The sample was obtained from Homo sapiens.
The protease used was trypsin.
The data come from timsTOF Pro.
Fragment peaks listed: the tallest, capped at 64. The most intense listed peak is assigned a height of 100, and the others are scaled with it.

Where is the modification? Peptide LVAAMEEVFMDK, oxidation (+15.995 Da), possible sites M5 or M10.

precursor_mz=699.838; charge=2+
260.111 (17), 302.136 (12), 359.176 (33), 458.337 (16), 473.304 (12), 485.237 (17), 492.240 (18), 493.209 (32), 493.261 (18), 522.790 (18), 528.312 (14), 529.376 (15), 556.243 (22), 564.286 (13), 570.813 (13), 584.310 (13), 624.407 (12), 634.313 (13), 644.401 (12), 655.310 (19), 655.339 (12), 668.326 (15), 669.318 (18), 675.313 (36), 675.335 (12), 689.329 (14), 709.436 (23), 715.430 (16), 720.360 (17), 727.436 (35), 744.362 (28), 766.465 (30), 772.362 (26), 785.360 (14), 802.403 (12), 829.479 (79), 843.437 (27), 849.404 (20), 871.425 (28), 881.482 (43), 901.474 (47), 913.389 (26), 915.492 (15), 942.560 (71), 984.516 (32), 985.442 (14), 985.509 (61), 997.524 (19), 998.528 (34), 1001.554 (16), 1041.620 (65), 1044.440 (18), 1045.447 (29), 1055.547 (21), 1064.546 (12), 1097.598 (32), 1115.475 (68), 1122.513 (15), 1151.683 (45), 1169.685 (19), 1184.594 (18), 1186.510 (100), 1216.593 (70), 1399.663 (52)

The ions b7 at 744.362, b8 at 843.437 and y7 at 913.389 fit M10 and not M5. With the modification at M10, the peptide reads LVAAMEEVFM[Oxidation]DK.

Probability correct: 0.99
Fragment annotation: [(556.243, "y4"), (655.310, "y5"), (913.389, "y7"), (1044.440, "y8"), (1115.475, "y9"), (1186.510, "y10"), (744.362, "b7"), (843.437, "b8"), (720.360, "y6-CH4SO"), (849.404, "y7-CH4SO"), (1122.513, "y10-CH4SO")]
Probably mixed in: VMQVLNADAIVVK (2+), giving b3 359.176, y6 644.401, y7 715.430, y8 829.479, y9 942.560, y11 1169.685